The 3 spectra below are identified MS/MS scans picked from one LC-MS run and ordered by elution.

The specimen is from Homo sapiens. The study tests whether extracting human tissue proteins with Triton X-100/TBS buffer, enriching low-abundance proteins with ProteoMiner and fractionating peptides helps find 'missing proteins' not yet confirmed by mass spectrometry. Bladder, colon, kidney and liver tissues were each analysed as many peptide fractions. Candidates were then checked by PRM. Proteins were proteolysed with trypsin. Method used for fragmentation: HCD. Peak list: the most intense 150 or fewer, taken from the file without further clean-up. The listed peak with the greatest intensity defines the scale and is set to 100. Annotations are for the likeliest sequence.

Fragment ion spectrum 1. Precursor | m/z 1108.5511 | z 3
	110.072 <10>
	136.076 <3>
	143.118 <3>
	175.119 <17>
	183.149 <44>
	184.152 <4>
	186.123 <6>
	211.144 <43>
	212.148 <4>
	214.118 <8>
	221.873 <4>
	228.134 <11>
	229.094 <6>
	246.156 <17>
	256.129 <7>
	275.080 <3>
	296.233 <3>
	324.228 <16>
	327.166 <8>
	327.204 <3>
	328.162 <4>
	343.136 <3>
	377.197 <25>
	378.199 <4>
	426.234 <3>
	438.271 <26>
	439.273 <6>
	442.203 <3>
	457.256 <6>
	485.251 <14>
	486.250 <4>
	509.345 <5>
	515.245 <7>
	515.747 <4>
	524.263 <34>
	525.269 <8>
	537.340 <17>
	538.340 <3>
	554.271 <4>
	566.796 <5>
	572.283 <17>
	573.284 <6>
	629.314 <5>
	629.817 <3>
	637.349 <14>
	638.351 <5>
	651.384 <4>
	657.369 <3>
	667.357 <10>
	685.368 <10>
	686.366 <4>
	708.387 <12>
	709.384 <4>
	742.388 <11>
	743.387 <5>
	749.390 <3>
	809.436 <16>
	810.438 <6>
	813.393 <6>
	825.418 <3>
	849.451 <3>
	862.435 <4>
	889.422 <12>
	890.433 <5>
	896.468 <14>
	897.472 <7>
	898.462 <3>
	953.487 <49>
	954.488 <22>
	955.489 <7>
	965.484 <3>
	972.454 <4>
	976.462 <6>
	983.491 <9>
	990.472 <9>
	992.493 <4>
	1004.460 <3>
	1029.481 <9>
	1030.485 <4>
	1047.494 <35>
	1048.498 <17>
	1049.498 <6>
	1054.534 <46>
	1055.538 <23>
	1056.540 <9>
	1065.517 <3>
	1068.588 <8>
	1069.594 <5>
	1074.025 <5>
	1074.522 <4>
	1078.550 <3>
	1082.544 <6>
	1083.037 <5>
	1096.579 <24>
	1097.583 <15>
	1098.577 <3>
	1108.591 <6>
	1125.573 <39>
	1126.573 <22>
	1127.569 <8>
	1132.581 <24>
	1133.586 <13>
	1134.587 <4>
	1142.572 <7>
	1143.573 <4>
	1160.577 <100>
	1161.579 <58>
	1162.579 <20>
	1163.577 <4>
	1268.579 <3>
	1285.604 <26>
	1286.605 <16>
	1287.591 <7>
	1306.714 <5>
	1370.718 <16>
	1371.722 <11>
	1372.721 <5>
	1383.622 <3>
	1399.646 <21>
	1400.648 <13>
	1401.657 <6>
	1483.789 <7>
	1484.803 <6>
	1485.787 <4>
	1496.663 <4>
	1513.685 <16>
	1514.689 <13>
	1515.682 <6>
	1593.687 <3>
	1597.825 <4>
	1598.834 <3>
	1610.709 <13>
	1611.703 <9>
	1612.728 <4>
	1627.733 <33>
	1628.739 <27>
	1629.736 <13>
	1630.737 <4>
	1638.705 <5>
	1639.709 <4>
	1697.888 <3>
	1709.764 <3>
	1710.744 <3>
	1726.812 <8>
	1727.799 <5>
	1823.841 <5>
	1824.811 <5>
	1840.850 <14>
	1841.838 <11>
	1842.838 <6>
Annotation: y1 = 175.119, y2 = 246.156, y3 = 377.197, y4 = 524.263, y5 = 637.349, y6 = 708.387, y7 = 809.436, y8 = 896.468, y9 = 953.487, y10 = 1054.534, y11 = 1125.573, y12 = 1285.604, y13 = 1399.646, y14 = 1513.685, y15 = 1627.733, y16 = 1726.812, y17 = 1840.850, y20^2 = 1082.544, b4 = 485.251, b5 = 572.283, b6 = 685.368, b7 = 742.388, b8 = 889.422, b9 = 990.472, b10 = 1047.494, b11 = 1160.577, b12^2 = 629.314, b13 = 1370.718, b14 = 1483.789, y12-NH3 = 1268.579, y14-NH3 = 1496.663, y15-NH3 = 1610.709, y16-NH3 = 1709.764, y20-NH3^2 = 1074.025, b5-H2O = 554.271, b6-H2O = 667.357, b9-H2O = 972.454, b10-CH4SO = 983.491, b10-H2O = 1029.481, b10-H2O^2 = 515.245, b11-CH4SO = 1096.579, b11-H2O = 1142.572, b13-CH4SO = 1306.714, a4 = 457.256, a6 = 657.369, a11 = 1132.581, internal IP-CO = 183.149, internal NV-CO = 186.123, internal IP = 211.144, internal NV = 214.118, internal IN = 228.134, internal NN = 229.094, internal NC(+57.02) = 275.080, internal IPI = 324.228, internal INV = 327.204, internal NVN = 328.162, internal NNN = 343.136, internal PIIN = 438.271, internal NVNN = 442.203, internal PIINV = 537.340, internal PIINVN = 651.384, imm. H = 110.072, imm. Y = 136.076, internal IP-CO M+1 = 184.152, internal IP M+1 = 212.148, y3 M+1 = 378.199, internal PIIN M+1 = 439.273, b4 M+1 = 486.250, b10-H2O^2 M+1 = 515.747, y4 M+1 = 525.269, internal PIINV M+1 = 538.340, b5 M+1 = 573.284, b12^2 M+1 = 629.817, y5 M+1 = 638.351, b6 M+1 = 686.366, b7 M+1 = 743.387, y7 M+1 = 810.438, b8 M+1 = 890.433, y8 M+1 = 897.472, y9 M+1 = 954.488, y9 M+2 = 955.489, b10-H2O M+1 = 1030.485, b10 M+1 = 1048.498, b10 M+2 = 1049.498, y10 M+1 = 1055.538, y10 M+2 = 1056.540, y20-NH3^2 M+1 = 1074.522, y20^2 M+1 = 1083.037, b11-CH4SO M+1 = 1097.583, b11-CH4SO M+2 = 1098.577, y11 M+1 = 1126.573, y11 M+2 = 1127.569, a11 M+1 = 1133.586, a11 M+2 = 1134.587, b11-H2O M+1 = 1143.573, b11 M+1 = 1161.579, b11 M+2 = 1162.579, b11 M+3 = 1163.577, y12 M+1 = 1286.605, b13 M+1 = 1371.722, b13 M+2 = 1372.721, y13 M+1 = 1400.648, y13 M+2 = 1401.657, b14 M+1 = 1484.803, y14 M+1 = 1514.689, y14 M+2 = 1515.682, y15-NH3 M+1 = 1611.703, y15 M+1 = 1628.739, y15 M+2 = 1629.736, y15 M+3 = 1630.737
Best candidate: AIYHSLGM(+15.99)TGIPIINVNNNC(+57.02)ATGSTALFMAR
Match confidence: 99%

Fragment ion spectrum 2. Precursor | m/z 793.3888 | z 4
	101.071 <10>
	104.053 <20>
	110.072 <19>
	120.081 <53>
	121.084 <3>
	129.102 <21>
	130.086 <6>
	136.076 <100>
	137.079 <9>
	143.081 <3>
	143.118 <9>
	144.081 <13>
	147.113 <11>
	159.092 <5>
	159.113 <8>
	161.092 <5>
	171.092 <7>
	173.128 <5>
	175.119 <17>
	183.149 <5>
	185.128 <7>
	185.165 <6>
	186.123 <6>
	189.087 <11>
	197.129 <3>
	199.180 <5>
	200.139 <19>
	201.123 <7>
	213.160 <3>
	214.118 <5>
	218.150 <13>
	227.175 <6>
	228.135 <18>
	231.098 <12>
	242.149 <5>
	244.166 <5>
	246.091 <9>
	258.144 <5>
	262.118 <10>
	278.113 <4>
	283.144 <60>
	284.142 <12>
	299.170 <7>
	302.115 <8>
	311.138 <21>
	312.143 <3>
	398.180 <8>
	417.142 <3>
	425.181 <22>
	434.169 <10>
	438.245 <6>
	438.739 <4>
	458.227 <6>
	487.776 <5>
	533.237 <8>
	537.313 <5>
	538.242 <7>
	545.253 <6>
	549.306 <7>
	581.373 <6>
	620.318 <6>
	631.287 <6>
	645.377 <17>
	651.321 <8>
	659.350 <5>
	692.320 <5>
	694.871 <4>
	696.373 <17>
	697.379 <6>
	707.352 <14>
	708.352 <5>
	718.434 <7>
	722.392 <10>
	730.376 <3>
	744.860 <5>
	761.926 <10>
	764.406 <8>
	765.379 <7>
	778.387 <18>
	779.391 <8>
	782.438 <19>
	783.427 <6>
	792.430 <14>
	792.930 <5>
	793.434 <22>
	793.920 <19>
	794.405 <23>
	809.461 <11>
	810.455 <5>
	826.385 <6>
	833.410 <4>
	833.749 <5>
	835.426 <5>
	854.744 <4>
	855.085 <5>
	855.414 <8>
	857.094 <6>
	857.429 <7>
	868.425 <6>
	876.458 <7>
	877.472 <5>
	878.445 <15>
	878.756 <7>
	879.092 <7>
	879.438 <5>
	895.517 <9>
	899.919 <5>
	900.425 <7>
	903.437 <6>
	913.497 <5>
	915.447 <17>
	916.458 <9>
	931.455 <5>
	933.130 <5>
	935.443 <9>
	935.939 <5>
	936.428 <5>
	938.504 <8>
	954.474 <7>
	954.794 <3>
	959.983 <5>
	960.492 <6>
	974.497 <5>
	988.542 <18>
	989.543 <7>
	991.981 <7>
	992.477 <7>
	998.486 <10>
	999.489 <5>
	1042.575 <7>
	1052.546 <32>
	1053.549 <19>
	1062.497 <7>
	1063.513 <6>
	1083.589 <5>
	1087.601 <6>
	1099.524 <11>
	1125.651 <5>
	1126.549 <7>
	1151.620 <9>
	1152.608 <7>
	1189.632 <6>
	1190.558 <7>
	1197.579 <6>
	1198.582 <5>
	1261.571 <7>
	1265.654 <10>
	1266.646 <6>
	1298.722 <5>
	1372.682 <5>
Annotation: y1 = 175.119, y6 = 620.318, y7 = 707.352, y8 = 778.387, y9 = 915.447, y9^2 = 458.227, y12 = 1261.571, y12^2 = 631.287, y14^2 = 744.860, y15^2 = 826.385, y16^2 = 899.919, y17^2 = 935.443, y18^2 = 991.981, y24^3 = 854.744, b2 = 311.138, b3 = 425.181, y10-CH4SO = 998.486, y11-CH4SO = 1126.549, y12-CH4SO = 1197.579, y17-CH4SO^2 = 903.437, y18-CH4SO^2 = 959.983, b15-NH3^2 = 833.410, a2 = 283.144, internal TGV = 258.144, internal NLA = 299.170, imm. Q = 101.071, imm. M = 104.053, imm. H = 110.072, imm. F = 120.081, imm. Y = 136.076, imm. F M+1 = 121.084, imm. Y M+1 = 137.079, b2 M+1 = 312.143, y7 M+1 = 708.352, y8 M+1 = 779.391, y24^3 M+1 = 855.085, y24^3 M+2 = 855.414, y16^2 M+1 = 900.425, y9 M+1 = 916.458, y17^2 M+1 = 935.939, y18-CH4SO^2 M+1 = 960.492, y18^2 M+1 = 992.477, y10-CH4SO M+1 = 999.489, y12-CH4SO M+1 = 1198.582
Best candidate: YFNLASQGGHILAFYNLAQM(+15.99)HASGTGVMR
Match confidence: 99%

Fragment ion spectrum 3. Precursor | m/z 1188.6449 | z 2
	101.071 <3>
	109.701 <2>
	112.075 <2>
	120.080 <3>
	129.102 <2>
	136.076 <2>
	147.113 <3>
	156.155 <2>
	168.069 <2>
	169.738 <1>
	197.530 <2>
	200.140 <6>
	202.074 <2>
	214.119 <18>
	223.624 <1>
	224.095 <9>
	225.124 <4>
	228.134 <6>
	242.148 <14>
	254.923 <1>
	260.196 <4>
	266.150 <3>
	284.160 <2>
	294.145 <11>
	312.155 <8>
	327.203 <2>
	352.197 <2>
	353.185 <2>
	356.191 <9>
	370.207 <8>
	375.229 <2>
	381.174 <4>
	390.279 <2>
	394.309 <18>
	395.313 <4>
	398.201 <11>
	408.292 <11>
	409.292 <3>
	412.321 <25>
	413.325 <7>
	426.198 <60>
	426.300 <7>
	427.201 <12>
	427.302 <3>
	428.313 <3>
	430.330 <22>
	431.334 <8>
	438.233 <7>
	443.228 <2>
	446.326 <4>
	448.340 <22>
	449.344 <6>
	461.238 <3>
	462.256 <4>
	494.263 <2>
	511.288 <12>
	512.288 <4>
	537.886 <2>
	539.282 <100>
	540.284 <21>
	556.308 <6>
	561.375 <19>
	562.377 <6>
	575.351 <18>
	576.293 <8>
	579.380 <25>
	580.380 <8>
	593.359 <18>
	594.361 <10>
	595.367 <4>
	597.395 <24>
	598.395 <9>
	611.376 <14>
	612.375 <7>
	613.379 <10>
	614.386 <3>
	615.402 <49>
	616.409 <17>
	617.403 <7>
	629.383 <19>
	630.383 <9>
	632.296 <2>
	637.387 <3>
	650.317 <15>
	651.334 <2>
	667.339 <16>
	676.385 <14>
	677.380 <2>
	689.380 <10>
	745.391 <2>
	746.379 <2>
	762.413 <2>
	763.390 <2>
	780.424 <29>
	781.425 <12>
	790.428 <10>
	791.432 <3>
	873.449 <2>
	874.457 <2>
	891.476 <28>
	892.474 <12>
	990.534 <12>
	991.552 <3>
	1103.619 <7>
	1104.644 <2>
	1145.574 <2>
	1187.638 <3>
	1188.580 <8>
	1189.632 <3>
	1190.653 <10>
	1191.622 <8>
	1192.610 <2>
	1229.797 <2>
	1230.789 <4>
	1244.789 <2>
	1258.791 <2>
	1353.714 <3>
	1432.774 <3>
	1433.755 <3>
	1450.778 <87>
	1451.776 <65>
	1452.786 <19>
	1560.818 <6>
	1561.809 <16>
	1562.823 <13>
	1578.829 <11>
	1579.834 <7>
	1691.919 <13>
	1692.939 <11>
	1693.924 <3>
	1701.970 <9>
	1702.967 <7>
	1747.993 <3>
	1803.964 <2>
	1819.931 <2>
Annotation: y1 = 147.113, y2 = 260.196, y3 = 375.229, y4 = 462.256, y5 = 576.293, y6 = 689.380, y7 = 790.428, y8 = 891.476, y9 = 990.534, y10 = 1103.619, y11 = 1190.653, y12 = 1353.714, y13 = 1450.778, y14 = 1578.829, y15 = 1691.919, b4 = 443.228, b5 = 556.308, y1-H2O = 129.102, y8-H2O = 873.449, y8-NH3 = 874.457, y13-H2O = 1432.774, y13-NH3 = 1433.755, y14-H2O = 1560.818, y14-NH3 = 1561.809, b3-NH3 = 312.155, b4-NH3 = 426.198, b5-NH3 = 539.282, b6-NH3 = 667.339, b7-NH3 = 780.424, a1 = 101.071, internal NL-CO = 200.140, internal VN = 214.119, internal NL = 228.134, internal LQ = 242.148, internal VNL = 327.203, internal NLQ = 356.191, internal QLQ = 370.207, internal PYSL = 461.238, imm. Y = 136.076, b4-NH3 M+1 = 427.201, b5-NH3 M+1 = 540.284, b7-NH3 M+1 = 781.425, y7 M+1 = 791.432, y8 M+1 = 892.474, y13 M+1 = 1451.776, y13 M+2 = 1452.786, y14-NH3 M+1 = 1562.823, y14 M+1 = 1579.834
Best candidate: QTVNLQLQPYSLVTTLNSDLK via the M+1 peak
Match confidence: 90%